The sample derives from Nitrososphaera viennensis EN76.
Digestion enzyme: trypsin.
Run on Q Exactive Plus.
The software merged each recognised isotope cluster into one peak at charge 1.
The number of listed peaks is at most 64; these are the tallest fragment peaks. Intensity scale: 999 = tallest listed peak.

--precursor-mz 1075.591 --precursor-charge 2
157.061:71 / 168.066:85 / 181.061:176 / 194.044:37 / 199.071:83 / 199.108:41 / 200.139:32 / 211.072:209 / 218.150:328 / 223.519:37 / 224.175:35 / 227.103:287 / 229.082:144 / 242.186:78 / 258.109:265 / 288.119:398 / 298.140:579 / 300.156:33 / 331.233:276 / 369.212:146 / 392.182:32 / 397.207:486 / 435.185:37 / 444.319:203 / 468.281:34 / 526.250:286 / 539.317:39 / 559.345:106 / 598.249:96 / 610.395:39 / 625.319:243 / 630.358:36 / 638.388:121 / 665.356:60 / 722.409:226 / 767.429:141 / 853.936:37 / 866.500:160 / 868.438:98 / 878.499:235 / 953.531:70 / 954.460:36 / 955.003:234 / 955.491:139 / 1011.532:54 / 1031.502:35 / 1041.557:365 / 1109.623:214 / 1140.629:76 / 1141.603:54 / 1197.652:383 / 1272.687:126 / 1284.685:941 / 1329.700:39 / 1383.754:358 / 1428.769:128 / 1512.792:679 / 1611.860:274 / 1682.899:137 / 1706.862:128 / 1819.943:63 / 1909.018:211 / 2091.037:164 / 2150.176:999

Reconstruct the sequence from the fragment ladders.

With m/z 1075.591 and charge 2+, the precursor has a neutral mass of 2149.167 Da.

y series, C-terminal end first, starting from the mass of water plus a proton (19.018):
y2 218.150: +199.132 = a gap consistent with A + K
y3 331.233: +113.083 = L/I
y4 444.319: +113.086 = L/I
y5 559.345: +115.026 = D
y6 722.409: +163.064 = Y
y 878.499: +156.090 = a gap consistent with R, or G + V
y 1041.557: +163.058 = Y
y 1140.629: +99.072 = V
y 1197.652: +57.023 = G
y 1284.685: +87.033 = S
y 1383.754: +99.069 = V
y 1512.792: +129.038 = E
y 1611.860: +99.068 = V
y 1682.899: +71.039 = A
MH+ exceeds the last y ion by 467.28, corresponding to an unresolved gap

b series (read from the N-terminus; start 1.007, a proton):
b2 242.186: +241.179 = a gap consistent with K + L/I
b4 468.281: +226.095 = a gap consistent with E + P
b5 539.317: +71.036 = A
b6 638.388: +99.071 = V
b7 767.429: +129.041 = E
b8 866.500: +99.071 = V
b9 953.531: +87.031 = S
b 1109.623: +156.092 = a gap consistent with R, or G + V
b 1272.687: +163.064 = Y
b 1329.700: +57.013 = G
b 1428.769: +99.069 = V
b 1706.862: +278.093 = a gap consistent with D + Y, or F + M, or M + M(+15.99)
b 1819.943: +113.081 = L/I
From the last b ion up to MH+ less water: 312.22 = perhaps R + R

The steps fix [241.179 Da][226.095 Da]AVEVSGVYGVYDLL[199.132 Da], where a mass stands for residues that they leave open. Read L as L or I.

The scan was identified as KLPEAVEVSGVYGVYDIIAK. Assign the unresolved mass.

241.179 Da is KL, whose residues add up to 241.179.
226.095 Da is PE, whose residues add up to 226.095.
199.132 Da is AK, whose residues add up to 199.132.
Total: 2149.167 Da calculated, 2149.167 Da from the precursor.

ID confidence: 99%
Fragment annotation:
218.150	y2
331.233	y3
444.319	y4
559.345	y5
722.409	y6
878.499	y8
1041.557	y9
1140.629	y10
1197.652	y11
1284.685	y12
1383.754	y13
1512.792	y14
1611.860	y15
1682.899	y16
955.003	y18^2+
242.186	b2
468.281	b4
539.317	b5
638.388	b6
767.429	b7
866.500	b8
953.531	b9
1109.623	b11
1272.687	b12
1329.700	b13
665.356	b13^2+
1428.769	b14
1706.862	b16
853.936	b16^2+
1819.943	b17
200.139	y2-H2O
224.175	b2-H2O
610.395	a6
2150.176	prec
199.108	PE-CO internal
227.103	PE internal
298.140	PEA internal
300.156	EAV internal
392.182	YDI internal
397.207	PEAV internal
435.185	GVYD internal
526.250	PEAVE internal
625.319	PEAVEV internal